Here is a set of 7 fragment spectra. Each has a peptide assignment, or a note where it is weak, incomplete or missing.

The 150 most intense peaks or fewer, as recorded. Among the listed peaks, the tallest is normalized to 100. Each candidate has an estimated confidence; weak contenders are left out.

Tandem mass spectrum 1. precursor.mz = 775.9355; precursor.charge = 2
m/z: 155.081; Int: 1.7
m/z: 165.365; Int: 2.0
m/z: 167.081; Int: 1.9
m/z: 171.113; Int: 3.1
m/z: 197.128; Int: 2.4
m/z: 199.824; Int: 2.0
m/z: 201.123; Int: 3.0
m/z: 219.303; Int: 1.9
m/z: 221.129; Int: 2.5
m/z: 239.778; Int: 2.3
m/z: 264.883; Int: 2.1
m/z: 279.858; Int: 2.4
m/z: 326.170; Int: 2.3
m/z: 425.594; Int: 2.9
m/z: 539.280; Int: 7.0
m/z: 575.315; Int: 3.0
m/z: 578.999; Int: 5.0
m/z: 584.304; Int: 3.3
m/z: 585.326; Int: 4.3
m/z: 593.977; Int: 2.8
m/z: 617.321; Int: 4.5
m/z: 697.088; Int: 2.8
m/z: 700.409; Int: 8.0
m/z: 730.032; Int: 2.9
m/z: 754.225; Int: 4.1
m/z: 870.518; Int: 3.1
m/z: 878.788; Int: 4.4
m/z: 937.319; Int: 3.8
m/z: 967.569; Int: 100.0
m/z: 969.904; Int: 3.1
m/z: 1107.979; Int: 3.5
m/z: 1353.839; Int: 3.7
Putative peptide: ADLQRAPSRGARPR
Conf.: weak, 60%
Peak identities:
584.304	b_5
967.569	y_9

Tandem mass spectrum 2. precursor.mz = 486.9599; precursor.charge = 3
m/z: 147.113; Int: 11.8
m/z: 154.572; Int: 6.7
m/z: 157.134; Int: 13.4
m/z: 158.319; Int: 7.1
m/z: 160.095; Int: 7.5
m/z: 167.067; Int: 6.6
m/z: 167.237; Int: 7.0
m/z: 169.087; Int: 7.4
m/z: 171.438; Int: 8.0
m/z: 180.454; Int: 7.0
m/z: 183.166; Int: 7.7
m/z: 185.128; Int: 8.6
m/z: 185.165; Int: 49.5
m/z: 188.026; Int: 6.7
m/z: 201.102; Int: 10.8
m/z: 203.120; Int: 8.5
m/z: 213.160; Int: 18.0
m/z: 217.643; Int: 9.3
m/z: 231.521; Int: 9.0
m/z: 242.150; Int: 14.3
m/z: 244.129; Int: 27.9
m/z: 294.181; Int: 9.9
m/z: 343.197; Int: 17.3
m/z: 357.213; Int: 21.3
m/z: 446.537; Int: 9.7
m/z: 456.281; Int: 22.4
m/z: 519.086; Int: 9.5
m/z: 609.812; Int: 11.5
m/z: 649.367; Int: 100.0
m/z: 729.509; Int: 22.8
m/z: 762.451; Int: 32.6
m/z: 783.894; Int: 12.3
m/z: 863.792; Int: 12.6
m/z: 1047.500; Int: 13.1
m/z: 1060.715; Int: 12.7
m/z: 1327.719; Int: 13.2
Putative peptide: VISGVLQLGNIAFK
Conf.: very strong, 99%
Chemical formula: C68H115N17O18 | Mass error: -1.9 ppm | Intensity explained: 57% | Bonds covered: 7 of 13
Peak identities:
147.113	y_1
157.134	internal-IA-28
185.128	internal-IA
185.165	a_2
213.160	b_2
242.150	internal-LQ
244.129	internal-SGV
294.181	y_2
357.213	b_4
456.281	b_5
649.367	y_6
762.451	y_7

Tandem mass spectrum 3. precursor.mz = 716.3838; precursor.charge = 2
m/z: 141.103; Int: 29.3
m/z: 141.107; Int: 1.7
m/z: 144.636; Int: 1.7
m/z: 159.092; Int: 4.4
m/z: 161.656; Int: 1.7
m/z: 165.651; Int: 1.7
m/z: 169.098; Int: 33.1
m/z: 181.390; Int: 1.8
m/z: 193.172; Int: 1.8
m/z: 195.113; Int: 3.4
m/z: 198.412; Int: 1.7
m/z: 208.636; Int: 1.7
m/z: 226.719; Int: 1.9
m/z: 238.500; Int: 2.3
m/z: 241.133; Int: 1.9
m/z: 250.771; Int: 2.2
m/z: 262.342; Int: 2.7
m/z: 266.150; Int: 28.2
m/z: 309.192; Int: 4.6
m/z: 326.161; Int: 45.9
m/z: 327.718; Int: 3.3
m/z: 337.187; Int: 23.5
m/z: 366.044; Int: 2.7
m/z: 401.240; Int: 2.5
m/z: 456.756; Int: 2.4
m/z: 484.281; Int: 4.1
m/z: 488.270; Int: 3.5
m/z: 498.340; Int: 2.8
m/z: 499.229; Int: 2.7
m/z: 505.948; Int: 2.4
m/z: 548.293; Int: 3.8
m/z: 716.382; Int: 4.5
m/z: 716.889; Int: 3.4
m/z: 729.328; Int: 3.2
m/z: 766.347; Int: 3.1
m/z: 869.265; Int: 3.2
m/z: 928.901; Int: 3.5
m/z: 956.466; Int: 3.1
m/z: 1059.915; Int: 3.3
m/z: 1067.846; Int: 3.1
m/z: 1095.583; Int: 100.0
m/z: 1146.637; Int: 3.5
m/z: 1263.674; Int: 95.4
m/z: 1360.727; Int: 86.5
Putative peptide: APPAPAGDQELPLR
Conf.: strong, 90%
Chemical formula: C63H102N18O20 | Mass error: +0.9 ppm | Intensity explained: 77% | Bonds covered: 5 of 13
Peak identities:
141.103	a_2
169.098	b_2
195.113	internal-PP
266.150	b_3
309.192	a_4
337.187	b_4
498.340	y_4
548.293	y_10^2
716.382	precursor^2
716.889	precursor^2 iso1
1095.583	y_10
1263.674	y_12
1360.727	y_13

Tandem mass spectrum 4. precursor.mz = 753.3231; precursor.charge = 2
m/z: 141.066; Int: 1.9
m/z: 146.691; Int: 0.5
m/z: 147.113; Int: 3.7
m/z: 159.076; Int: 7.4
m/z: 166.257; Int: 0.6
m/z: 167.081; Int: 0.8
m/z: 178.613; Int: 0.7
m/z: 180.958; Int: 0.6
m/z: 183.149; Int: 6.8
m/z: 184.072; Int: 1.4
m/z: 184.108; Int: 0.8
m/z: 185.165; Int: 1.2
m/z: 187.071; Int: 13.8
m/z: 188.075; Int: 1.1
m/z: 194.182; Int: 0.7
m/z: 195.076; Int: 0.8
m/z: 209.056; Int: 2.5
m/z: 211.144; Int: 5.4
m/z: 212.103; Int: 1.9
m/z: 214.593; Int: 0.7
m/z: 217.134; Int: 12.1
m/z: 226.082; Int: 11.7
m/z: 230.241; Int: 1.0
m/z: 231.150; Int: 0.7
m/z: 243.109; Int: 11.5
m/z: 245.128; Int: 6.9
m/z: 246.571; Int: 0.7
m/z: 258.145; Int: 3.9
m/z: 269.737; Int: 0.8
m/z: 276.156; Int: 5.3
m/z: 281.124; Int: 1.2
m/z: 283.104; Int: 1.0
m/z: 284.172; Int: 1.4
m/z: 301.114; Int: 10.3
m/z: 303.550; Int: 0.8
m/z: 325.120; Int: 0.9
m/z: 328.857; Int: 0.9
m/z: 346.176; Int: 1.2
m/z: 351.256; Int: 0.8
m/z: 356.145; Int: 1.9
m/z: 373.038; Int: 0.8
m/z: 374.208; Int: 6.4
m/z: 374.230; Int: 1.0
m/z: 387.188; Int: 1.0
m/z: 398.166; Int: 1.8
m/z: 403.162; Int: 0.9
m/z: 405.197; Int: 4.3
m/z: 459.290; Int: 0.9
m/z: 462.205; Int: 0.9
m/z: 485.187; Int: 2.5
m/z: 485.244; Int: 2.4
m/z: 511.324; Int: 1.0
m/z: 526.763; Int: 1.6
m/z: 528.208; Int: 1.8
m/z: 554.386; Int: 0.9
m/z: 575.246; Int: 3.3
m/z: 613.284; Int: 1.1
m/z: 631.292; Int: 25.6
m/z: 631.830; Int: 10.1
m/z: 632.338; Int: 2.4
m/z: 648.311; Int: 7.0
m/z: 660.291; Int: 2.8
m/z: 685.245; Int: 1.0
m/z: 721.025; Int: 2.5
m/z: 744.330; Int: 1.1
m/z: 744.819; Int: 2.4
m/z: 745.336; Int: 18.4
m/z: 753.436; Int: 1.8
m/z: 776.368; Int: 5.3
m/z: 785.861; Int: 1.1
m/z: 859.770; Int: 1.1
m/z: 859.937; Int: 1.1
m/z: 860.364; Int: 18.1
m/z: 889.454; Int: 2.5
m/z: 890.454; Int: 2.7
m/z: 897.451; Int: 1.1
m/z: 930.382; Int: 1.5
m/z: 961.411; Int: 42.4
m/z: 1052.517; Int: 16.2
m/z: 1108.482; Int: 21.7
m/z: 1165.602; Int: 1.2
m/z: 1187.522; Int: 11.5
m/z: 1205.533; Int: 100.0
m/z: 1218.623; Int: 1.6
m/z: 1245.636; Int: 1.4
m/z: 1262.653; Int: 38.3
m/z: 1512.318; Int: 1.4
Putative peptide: GENPFTDNPEEEK
Conf.: very strong, 99%
Chemical formula: C63H92N16O27 | Mass error: -0.1 ppm | Intensity explained: 65% | Bonds covered: 10 of 12
Peak identities:
147.113	y_1
159.076	a_2
184.108	internal-NP-28
187.071	b_2
188.075	b_2 iso1
212.103	internal-NP
217.134	internal-PF-28
245.128	internal-PF
258.145	y_2-18
276.156	y_2
283.104	b_3-18
301.114	b_3
346.176	internal-PFT
356.145	internal-PEE
387.188	y_3-18
398.166	b_4
405.197	y_3
485.187	internal-PEEE
528.208	b_5-17
575.246	internal-PFTDN
613.284	y_5-18
631.292	y_5
660.291	y_11^2
745.336	y_6
860.364	y_7
961.411	y_8
1108.482	y_9
1187.522	y_10-18
1205.533	y_10

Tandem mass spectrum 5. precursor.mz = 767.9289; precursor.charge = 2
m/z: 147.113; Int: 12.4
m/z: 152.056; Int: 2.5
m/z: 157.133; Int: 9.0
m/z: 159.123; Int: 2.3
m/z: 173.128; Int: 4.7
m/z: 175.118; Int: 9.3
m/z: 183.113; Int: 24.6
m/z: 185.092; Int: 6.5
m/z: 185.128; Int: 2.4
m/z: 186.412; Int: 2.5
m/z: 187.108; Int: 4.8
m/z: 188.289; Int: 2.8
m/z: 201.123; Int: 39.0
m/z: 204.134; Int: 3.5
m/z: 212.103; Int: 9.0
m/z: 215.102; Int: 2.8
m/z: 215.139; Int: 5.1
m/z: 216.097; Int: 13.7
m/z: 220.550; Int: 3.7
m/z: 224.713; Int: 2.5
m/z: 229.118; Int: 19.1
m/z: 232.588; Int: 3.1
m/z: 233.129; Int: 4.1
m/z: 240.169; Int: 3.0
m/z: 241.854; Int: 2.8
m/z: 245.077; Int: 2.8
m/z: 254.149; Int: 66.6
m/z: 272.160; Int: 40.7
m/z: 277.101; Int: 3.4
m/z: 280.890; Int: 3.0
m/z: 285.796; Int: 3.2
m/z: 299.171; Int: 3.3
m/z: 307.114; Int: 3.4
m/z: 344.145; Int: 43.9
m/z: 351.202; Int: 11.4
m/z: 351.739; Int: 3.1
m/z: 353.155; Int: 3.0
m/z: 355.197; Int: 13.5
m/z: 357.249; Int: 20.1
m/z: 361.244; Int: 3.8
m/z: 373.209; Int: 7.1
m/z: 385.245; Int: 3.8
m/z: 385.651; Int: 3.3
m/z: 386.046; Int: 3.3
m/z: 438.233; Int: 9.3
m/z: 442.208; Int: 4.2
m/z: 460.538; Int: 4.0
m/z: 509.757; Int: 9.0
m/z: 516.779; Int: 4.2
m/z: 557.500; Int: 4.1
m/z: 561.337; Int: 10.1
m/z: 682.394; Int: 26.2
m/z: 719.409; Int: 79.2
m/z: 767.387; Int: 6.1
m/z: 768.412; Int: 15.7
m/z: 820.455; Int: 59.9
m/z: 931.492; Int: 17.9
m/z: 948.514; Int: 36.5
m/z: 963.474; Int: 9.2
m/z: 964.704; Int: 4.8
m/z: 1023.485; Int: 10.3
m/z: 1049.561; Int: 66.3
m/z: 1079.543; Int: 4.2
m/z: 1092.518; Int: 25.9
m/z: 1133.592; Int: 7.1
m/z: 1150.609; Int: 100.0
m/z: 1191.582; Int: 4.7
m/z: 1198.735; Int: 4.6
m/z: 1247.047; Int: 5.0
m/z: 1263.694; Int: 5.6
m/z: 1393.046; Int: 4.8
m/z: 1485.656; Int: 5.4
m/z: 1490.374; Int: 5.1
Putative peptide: LSALTTQTPNFTIK
Conf.: very strong, 99%
Chemical formula: C69H115N17O22 | Mass error: +1.9 ppm | Intensity explained: 63% | Bonds covered: 9 of 13
Peak identities:
147.113	y_1
157.133	internal-AL-28
173.128	a_2
183.113	b_2-18
185.128	internal-AL
201.123	b_2
212.103	internal-PN
215.139	internal-LT
254.149	b_3-18
272.160	b_3
357.249	a_4
361.244	y_3
373.209	internal-SALT
385.245	b_4
719.409	y_6
820.455	y_7
931.492	y_8-17
948.514	y_8
1049.561	y_9
1133.592	y_10-17
1150.609	y_10
1263.694	y_11

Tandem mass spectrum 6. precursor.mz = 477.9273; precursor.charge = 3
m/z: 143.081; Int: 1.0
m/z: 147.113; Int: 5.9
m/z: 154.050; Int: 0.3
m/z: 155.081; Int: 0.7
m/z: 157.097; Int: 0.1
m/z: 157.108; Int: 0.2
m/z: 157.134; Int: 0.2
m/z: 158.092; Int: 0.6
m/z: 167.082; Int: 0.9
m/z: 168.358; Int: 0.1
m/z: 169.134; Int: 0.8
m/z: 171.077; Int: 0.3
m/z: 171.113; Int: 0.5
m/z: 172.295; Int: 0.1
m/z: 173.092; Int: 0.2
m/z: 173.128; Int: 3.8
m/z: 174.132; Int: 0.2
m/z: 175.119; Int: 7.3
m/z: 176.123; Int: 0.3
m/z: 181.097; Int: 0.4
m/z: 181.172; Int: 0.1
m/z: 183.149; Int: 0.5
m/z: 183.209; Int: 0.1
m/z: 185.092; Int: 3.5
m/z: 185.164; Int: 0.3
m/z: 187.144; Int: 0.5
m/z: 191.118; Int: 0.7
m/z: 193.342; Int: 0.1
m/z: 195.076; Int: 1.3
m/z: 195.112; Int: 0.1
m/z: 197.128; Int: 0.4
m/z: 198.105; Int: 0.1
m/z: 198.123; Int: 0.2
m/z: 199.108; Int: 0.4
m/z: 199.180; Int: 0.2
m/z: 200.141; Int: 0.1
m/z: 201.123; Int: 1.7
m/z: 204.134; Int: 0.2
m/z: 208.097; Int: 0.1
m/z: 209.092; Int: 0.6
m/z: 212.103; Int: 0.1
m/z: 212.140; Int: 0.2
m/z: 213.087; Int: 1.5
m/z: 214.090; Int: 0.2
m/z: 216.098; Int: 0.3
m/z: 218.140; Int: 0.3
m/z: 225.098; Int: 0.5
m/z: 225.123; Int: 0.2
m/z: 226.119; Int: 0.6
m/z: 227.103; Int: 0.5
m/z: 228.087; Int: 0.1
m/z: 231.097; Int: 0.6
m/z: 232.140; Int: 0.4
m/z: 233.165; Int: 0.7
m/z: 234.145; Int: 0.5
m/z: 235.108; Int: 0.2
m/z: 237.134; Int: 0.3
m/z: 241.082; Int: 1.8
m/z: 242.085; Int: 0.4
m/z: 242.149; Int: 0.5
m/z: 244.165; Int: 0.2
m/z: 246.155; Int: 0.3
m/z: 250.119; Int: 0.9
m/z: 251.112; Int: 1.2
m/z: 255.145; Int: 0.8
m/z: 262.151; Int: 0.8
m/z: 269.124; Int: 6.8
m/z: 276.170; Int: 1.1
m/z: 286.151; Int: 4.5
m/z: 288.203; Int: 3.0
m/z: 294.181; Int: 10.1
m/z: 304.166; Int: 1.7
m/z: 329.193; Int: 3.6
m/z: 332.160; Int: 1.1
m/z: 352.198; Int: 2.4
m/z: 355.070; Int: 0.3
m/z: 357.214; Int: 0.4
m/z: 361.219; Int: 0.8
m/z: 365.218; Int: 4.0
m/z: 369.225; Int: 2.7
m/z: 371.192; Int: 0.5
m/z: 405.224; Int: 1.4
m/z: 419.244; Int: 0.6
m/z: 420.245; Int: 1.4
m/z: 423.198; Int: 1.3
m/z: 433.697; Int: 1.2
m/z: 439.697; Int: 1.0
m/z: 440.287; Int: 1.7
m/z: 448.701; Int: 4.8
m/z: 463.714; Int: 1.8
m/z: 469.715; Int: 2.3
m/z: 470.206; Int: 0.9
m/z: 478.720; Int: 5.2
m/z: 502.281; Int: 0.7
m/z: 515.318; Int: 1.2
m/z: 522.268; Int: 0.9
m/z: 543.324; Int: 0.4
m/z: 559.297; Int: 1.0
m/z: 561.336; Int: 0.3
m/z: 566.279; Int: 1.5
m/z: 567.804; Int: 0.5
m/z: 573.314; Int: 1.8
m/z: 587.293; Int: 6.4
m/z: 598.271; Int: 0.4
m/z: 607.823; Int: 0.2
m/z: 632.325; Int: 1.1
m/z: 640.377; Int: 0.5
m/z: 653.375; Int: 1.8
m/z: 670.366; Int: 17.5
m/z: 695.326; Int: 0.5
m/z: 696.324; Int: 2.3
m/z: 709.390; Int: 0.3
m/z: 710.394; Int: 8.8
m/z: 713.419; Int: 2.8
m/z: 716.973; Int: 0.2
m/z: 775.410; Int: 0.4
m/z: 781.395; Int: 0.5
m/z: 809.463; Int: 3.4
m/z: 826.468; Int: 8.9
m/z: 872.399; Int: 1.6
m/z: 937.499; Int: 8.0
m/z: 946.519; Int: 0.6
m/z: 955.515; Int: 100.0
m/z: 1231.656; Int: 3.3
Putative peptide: VTPTSHVGPVQPGR
Conf.: strong, 90%
Chemical formula: C62H102N20O19 | Mass error: -2.1 ppm | Intensity explained: 13% | Bonds covered: 9 of 13
Peak identities:
157.108	y_1-18
158.092	y_1-17
173.128	a_2
174.132	a_2 iso1
175.119	y_1
176.123	y_1 iso1
201.123	b_2
232.140	y_2
329.193	y_3
559.297	y_11-17^2
567.804	y_11^2
607.823	y_12-17^2
653.375	y_6
710.394	y_7
809.463	y_8
946.519	y_9
1231.656	y_12

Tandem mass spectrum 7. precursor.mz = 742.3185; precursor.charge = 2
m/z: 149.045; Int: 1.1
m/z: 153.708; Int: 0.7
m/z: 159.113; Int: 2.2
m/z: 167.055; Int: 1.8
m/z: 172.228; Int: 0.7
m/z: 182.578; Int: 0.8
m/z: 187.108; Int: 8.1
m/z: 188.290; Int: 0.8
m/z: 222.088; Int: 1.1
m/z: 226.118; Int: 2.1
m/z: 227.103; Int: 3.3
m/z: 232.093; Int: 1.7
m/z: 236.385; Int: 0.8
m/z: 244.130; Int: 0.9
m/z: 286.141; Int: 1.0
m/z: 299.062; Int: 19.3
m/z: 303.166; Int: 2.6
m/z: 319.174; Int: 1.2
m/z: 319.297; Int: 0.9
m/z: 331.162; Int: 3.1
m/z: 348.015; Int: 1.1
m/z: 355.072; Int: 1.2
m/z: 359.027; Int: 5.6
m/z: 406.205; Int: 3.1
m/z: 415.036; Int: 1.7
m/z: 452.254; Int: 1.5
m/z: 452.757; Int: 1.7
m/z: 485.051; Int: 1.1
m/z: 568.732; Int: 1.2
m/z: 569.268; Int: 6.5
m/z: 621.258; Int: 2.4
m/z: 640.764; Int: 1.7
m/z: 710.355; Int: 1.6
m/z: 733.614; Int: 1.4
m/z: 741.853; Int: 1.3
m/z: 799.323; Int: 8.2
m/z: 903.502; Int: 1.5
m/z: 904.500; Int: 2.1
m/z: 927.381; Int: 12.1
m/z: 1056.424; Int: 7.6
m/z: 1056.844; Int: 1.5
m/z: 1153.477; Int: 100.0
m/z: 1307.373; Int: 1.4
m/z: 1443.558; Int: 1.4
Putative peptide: VSGSPEQDDYSSGR
Conf.: very strong, 99%
Chemical formula: C59H90N18O27 | Mass error: +0.1 ppm | Intensity explained: 74% | Bonds covered: 9 of 13
Peak identities:
159.113	a_2
187.108	b_2
226.118	b_3-18
227.103	internal-PE
232.093	internal-SGS
244.130	b_3
303.166	a_4
319.174	y_3
331.162	b_4
406.205	y_4
568.732	y_10-17^2
569.268	y_5
799.323	y_7
927.381	y_8
1056.424	y_9
1153.477	y_10

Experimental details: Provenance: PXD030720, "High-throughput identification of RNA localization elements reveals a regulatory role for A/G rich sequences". Species sampled: Mus musculus. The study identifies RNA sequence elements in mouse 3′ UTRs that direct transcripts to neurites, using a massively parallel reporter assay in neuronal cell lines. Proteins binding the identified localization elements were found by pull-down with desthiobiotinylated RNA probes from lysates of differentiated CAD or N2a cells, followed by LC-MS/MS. The peptides result from digestion with trypsin. The mass spectrometer was Q Exactive HF. The software merged each recognised isotope cluster into one peak at charge 1.